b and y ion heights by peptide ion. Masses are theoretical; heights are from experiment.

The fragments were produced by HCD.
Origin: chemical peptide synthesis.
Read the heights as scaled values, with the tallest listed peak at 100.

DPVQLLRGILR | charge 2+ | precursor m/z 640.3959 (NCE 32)
175.119 4 y1
458.309 1 y4
582.882 100 y10^2+
1105.673 1 b10

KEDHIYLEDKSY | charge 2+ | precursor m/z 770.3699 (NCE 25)
182.081 4 y1
269.113 17 y2
373.172 29 b3
397.208 22 y3
510.231 14 b4
512.235 18 y4
572.269 7 b9^2+
623.315 41 b5
636.317 68 b10^2+
641.278 11 y5
641.801 5 y10^2+
679.833 100 b11^2+
706.322 10 y11^2+
754.362 11 y6
786.378 24 b6
899.462 20 b7
917.425 26 y7
1028.505 25 b8
1030.509 7 y8
1143.532 28 b9
1167.568 13 y9
1271.627 7 b10
1282.595 4 y10

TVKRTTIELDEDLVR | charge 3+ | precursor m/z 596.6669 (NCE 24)
175.119 15 y1
201.123 28 b2
274.187 6 y2
344.211 4 b6^2+
373.688 2 y6^2+
387.271 21 y3
400.753 20 b7^2+
430.230 12 y7^2+
465.274 52 b8^2+
502.298 25 y4
521.816 41 b9^2+
579.330 56 b10^2+
631.341 39 y5
643.851 12 b11^2+
687.415 4 b6
701.365 24 b12^2+
730.391 13 y12^2+
746.368 77 y6
757.907 8 b13^2+
794.439 100 y13^2+
800.499 12 b7
807.441 5 b14^2+
843.973 4 y14^2+
859.452 51 y7
929.541 21 b8
988.495 31 y8
1042.625 3 b9

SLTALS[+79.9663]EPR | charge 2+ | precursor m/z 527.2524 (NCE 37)
175.119 15 y1
201.123 56 b2
272.172 100 y2
302.171 14 b3
341.152 5 y5^2+
373.208 2 b4
376.671 2 y6^2+
401.214 10 y3
568.213 10 y4
681.297 2 y5
752.334 5 y6
853.382 6 y7

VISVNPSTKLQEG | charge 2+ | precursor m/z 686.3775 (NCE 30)
205.082 5 y2
213.160 47 b2
300.192 42 b3
333.140 5 y3
430.230 10 y8^2+
487.251 12 y9^2+
513.303 9 b5
574.320 8 y5
648.862 19 b12^2+
675.367 7 y6
762.399 12 y7
859.452 100 y8
973.495 39 y9
1072.563 8 y10
1159.595 31 y11
1167.673 5 b11

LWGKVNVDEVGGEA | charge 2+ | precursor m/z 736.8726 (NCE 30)
219.098 25 y2
276.119 27 y3
300.171 100 b2
333.140 63 y4
399.237 8 b7^2+
432.209 25 y5
456.751 21 b8^2+
485.287 21 b4
521.272 48 b9^2+
570.806 8 b10^2+
584.355 41 b5
599.317 16 b11^2+
627.828 33 b12^2+
692.349 8 b13^2+
698.398 35 b6
797.467 56 b7
912.494 38 b8
1041.536 100 b9
1140.605 52 b10
1173.575 62 y12
1197.626 24 b11
1254.648 25 b12

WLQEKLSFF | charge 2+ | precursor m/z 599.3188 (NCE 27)
166.086 41 y1
300.171 38 b2
313.155 24 y2
400.187 2 y3
428.229 10 b3
449.737 5 y7^2+
506.279 2 y8^2+
516.779 3 b8^2+
557.272 4 b4
641.366 13 y5
685.367 4 b5
770.408 31 y6
798.451 7 b6
885.483 18 b7
898.467 100 y7
1011.551 33 y8
1032.551 12 b8

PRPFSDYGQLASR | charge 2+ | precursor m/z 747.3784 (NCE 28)
175.119 18 y1
254.161 95 b2
262.151 2 y2
581.288 4 b10^2+
620.801 5 y11^2+
698.852 12 y12^2+
700.341 87 b6
794.416 91 y7
909.442 4 y8
996.474 5 y9
1048.485 10 b9
1161.569 5 b10
1232.606 4 b11
1240.596 100 y11
1319.638 4 b12